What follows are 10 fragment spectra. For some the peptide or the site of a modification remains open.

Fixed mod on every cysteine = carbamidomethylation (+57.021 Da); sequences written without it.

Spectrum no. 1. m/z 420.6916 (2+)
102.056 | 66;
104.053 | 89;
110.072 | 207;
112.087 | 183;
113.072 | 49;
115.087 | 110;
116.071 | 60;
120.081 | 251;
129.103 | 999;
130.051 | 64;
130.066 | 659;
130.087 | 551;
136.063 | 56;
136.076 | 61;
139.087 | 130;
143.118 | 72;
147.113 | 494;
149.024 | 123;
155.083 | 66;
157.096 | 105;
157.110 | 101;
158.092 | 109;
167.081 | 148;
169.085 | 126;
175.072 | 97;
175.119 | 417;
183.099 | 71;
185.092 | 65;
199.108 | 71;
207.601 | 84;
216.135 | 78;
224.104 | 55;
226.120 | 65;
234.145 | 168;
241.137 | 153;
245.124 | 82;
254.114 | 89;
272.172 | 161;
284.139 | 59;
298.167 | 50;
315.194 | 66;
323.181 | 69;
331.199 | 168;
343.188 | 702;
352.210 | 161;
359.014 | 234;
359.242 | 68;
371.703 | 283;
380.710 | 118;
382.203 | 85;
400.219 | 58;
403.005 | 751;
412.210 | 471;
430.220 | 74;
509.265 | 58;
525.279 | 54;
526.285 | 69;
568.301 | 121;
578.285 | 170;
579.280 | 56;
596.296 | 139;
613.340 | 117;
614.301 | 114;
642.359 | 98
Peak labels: 147.113 is y1 +K, 323.181 is b3 +KHG, 129.103 is y1-H2O, 130.087 is y1-NH3, 216.135 is y2-H3PO4, 614.301 is y6-H3PO4, 509.265 is b5-H2O, 596.296 is b6-H3PO4, 371.703 is precursor-H3PO4(2+), 110.072 is immonium H, 120.081 is immonium F
Possible sequences:
1. KHGGFS[Phospho]K, probability 70%
2. anything else, probability 30%

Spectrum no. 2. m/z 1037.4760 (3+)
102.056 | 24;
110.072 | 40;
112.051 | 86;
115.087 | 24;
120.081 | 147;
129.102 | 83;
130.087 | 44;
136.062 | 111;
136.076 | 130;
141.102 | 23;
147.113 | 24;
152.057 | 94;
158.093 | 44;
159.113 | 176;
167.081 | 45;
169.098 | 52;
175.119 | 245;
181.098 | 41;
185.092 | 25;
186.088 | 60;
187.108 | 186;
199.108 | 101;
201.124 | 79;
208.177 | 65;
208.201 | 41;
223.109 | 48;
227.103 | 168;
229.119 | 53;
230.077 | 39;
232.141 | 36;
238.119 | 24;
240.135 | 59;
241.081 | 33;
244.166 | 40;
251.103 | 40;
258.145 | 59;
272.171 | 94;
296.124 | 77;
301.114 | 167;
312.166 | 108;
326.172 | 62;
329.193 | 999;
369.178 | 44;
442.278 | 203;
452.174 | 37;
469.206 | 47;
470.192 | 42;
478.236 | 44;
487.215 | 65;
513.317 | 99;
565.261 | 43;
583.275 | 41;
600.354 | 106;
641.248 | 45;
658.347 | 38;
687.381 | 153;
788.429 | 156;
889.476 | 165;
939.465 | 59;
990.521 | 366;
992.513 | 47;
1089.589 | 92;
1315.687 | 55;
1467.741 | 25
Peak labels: no ion series assigned
Possible sequences: none found

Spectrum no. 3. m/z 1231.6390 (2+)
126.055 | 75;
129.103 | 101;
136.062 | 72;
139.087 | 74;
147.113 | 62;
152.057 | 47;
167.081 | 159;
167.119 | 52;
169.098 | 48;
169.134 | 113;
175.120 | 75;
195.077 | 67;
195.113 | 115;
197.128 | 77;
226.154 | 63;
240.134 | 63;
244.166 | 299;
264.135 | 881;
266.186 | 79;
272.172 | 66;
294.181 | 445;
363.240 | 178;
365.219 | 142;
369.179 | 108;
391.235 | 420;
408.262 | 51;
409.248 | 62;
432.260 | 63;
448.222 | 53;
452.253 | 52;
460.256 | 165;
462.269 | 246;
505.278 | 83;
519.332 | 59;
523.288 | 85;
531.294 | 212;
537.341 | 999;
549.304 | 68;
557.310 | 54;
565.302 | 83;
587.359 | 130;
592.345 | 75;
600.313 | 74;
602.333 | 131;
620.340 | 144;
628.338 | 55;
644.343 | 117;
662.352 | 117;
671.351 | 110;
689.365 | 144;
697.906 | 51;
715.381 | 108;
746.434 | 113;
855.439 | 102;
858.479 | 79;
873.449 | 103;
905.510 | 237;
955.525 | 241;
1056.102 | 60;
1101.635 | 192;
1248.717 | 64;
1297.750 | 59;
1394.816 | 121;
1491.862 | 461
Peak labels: no ion series assigned
Possible sequences: no peptide assigned

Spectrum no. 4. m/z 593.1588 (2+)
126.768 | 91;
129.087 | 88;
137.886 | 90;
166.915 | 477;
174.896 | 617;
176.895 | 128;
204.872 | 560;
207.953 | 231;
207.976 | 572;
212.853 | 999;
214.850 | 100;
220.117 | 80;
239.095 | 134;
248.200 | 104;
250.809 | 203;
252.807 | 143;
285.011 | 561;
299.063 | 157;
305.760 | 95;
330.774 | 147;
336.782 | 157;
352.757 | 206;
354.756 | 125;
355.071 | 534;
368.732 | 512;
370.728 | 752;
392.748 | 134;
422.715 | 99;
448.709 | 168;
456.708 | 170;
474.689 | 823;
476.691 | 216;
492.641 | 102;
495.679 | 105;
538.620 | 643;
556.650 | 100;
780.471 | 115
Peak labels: no ion series assigned
Possible sequences: unknown

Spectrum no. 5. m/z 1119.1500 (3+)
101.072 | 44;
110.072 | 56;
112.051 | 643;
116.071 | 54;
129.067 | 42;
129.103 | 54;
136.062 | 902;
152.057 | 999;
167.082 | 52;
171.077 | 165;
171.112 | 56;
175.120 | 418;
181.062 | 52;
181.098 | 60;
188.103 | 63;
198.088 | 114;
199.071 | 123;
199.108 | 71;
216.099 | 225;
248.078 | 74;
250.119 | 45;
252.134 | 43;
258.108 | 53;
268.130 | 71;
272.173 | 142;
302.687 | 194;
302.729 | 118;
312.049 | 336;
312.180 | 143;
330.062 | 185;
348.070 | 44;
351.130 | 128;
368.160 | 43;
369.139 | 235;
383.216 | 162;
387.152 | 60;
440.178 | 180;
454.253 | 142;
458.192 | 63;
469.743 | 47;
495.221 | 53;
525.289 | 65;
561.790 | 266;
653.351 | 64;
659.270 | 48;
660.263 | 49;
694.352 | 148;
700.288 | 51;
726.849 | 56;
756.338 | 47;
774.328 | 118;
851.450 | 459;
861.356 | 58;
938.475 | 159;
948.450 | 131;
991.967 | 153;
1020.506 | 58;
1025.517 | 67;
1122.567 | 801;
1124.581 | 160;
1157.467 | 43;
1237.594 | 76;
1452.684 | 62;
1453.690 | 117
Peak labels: no ion series assigned
Possible sequences: unassigned

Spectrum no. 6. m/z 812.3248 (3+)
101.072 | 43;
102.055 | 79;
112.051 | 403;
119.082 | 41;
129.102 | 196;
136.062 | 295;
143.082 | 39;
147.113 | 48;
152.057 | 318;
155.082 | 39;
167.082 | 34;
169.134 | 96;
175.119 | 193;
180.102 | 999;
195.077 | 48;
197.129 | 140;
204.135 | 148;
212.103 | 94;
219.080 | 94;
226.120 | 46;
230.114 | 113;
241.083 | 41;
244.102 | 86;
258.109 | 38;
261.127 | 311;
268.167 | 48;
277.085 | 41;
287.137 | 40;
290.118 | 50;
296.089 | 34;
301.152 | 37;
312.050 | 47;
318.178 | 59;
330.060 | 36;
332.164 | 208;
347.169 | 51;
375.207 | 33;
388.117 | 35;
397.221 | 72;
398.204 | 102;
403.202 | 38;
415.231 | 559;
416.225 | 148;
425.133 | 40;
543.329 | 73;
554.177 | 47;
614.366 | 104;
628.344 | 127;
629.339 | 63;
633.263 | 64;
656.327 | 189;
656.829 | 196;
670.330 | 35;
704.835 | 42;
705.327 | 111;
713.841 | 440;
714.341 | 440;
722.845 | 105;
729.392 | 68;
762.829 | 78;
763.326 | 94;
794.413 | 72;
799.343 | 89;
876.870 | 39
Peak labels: 147.113 is y1 +K, 204.135 is y2 +G, 318.178 is y3 +N, 415.231 is y4 +P, 543.329 is y5 +K, 614.366 is y6 +A, 729.392 is y7 +D, 261.127 is b2 +LM[Oxidation], 332.164 is b3 +A, 403.202 is b4 +A, 129.102 is y1-H2O, 301.152 is y3-NH3, 397.221 is y4-H2O, 398.204 is y4-NH3, 197.129 is b2-CH4SO, 268.167 is b3-CH4SO, 375.207 is a4, 290.118 is internal M[Oxidation]AA, 101.072 is immonium Q, 102.055 is immonium E
Possible sequences:
1. LM[Oxidation]AATQEES[Phospho]DEEM[Oxidation]EDAKPNGK, probability 70%
2. LM[Oxidation]AAT[Phospho]QEESDEEM[Oxidation]EDAKPNGK, probability 25%
The peaks do not settle the modification site.

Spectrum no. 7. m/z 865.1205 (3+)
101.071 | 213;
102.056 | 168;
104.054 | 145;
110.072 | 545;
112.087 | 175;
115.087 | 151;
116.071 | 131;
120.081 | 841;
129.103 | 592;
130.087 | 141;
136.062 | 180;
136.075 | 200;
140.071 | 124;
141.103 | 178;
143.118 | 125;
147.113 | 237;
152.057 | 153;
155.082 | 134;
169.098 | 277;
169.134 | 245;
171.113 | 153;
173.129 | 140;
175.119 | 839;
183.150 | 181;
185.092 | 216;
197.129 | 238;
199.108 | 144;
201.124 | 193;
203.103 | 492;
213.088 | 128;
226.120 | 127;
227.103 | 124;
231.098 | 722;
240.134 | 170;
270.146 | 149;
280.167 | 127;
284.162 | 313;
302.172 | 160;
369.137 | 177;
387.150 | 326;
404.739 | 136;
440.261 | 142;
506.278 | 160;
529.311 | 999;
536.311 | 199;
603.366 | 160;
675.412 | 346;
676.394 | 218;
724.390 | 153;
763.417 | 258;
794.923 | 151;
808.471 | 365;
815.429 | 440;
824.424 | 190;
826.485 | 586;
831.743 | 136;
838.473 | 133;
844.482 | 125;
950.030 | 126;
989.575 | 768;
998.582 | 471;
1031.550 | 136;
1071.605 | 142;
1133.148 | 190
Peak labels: 175.119 is y1 +R, 529.311 is y5, 231.098 is b2 +TE, 794.923 is b15(2+), 808.471 is y8-H3PO4, 404.739 is y8-H3PO4(2+), 989.575 is y19-H3PO4(2+), 1133.148 is y22-H3PO4(2+), 213.088 is b2-H2O, 387.150 is b4-H2O, 203.103 is a2, 284.162 is internal PSV, 440.261 is internal RPSV, 102.056 is immonium E, 110.072 is immonium H, 112.087 is immonium R-NH3
Possible sequences:
1. TESSLPGHLRPSVINVPVT[Phospho]PGISR, probability 75%
2. TES[Phospho]SLPGHLRPSVINVPVTPGISR, probability 5%
3. anything else, probability 20%
The peaks do not settle the modification site.

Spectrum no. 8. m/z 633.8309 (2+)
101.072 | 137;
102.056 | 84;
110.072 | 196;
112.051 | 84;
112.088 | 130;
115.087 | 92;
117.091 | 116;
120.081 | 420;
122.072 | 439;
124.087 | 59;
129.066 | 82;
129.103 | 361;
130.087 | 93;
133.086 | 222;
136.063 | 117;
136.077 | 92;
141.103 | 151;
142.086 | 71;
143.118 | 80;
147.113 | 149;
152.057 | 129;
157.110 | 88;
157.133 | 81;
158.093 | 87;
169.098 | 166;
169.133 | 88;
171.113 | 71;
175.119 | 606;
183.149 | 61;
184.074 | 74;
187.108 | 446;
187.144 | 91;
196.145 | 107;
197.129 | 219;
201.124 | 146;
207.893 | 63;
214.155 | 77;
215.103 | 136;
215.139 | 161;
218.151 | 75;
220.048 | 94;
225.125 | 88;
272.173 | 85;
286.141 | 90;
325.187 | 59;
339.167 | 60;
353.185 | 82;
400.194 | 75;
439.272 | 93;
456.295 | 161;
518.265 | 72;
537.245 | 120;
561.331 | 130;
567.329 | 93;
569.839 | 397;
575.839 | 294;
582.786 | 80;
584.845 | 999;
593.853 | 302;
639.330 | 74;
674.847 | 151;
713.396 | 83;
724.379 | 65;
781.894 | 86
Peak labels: 175.119 is y1 +R, 456.295 is y4 +PAL, 157.110 is y1-H2O, 158.093 is y1-NH3, 439.272 is y4-NH3, 400.194 is b4-H3PO4, 713.396 is b7-H3PO4, 584.845 is precursor-H3PO4(2+), 112.088 is immonium R-NH3
Possible sequences:
1. RSSS[Phospho]SLLPALR, probability 25%
2. RSS[Phospho]SSLLPALR, probability 25%
3. RSSSS[Phospho]LLPALR, probability 20%
4. RS[Phospho]SSSLLPALR, probability 15%
The peaks do not settle the modification site.

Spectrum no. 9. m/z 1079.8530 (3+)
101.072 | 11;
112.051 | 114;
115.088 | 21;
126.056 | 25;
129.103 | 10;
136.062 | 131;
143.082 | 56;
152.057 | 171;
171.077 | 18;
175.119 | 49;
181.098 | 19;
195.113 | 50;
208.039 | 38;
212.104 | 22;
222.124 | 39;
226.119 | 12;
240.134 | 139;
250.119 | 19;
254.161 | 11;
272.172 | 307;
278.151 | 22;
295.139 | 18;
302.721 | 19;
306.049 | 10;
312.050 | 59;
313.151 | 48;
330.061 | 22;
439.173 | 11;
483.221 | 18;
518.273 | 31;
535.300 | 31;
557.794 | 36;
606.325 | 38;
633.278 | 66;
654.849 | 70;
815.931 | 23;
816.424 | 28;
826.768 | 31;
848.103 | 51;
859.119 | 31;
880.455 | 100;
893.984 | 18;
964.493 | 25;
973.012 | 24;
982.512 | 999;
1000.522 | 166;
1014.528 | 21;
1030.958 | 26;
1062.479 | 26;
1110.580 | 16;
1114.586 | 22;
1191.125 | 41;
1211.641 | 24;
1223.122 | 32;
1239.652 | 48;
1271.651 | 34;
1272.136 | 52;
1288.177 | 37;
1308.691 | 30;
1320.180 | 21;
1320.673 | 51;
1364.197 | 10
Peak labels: 175.119 is y1 +R, 1114.586 is y11, 557.794 is y11(2+), 1211.641 is y12 +P, 606.325 is y12(2+), 1308.691 is y13 +P, 654.849 is y13(2+), 815.931 is y16(2+) +PPQ, 893.984 is y17(2+) +R, 973.012 is y19(2+) +SA, 1223.122 is y23(2+), 1271.651 is y24(2+) +P, 1320.180 is y25(2+) +P, 143.082 is b2 +AA, 1062.479 is b20(2+), 222.124 is y4-H2O(2+), 1191.125 is y23-CH4SO(2+), 1239.652 is y24-CH4SO(2+), 1288.177 is y25-CH4SO(2+), 212.104 is b3-H2O, 313.151 is b4-H2O, 115.088 is a2, 101.072 is immonium Q, 1320.673 is y25(2+) isotope
Possible sequences:
1. AASTST[Phospho]PPPQQM[Oxidation]SARPPQPPPPTTAVSASQR, probability 45%
2. AAS[Phospho]TSTPPPQQM[Oxidation]SARPPQPPPPTTAVSASQR, probability 20%
3. AASTS[Phospho]TPPPQQM[Oxidation]SARPPQPPPPTTAVSASQR, probability 15%
4. AAST[Phospho]STPPPQQM[Oxidation]SARPPQPPPPTTAVSASQR, probability 10%
The peaks do not settle the modification site.

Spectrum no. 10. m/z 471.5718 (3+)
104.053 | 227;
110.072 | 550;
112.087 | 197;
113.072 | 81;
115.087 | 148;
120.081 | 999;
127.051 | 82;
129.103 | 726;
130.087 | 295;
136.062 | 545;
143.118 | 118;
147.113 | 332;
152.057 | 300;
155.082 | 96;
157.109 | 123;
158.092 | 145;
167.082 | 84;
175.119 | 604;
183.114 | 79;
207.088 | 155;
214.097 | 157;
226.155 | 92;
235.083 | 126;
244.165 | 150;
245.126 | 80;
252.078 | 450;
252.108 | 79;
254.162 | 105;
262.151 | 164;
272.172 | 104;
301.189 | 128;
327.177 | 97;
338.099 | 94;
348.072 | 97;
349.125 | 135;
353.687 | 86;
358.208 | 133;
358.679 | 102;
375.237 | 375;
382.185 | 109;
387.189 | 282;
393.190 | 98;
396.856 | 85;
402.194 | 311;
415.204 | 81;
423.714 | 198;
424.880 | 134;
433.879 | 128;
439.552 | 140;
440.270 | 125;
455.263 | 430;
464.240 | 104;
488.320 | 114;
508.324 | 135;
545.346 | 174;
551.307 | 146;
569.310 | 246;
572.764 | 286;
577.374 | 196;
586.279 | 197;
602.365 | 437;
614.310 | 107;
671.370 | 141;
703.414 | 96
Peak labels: 175.119 is y1 +R, 262.151 is y2 +S, 375.237 is y3 +L, 488.320 is y4 +L, 545.346 is y5 +G, 602.365 is y6 +G, 703.414 is y7 +T, 157.109 is y1-H2O, 158.092 is y1-NH3, 245.126 is y2-NH3, 358.208 is y3-NH3, 112.087 is immonium R-NH3
Possible sequences:
1. KRSNS[Phospho]GTGGLLSR, probability 55%
2. KRS[Phospho]NSGTGGLLSR, probability 40%
The peaks do not settle the modification site.

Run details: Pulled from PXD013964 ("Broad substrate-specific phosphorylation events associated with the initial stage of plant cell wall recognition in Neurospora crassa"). Organism of origin: Neurospora crassa. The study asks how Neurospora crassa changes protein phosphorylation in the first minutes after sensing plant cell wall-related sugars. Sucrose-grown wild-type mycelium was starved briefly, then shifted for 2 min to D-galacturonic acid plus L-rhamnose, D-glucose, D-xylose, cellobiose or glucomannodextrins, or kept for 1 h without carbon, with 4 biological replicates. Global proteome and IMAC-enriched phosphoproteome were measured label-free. Digestion protease: trypsin. What were the spectra measured on? Q Exactive.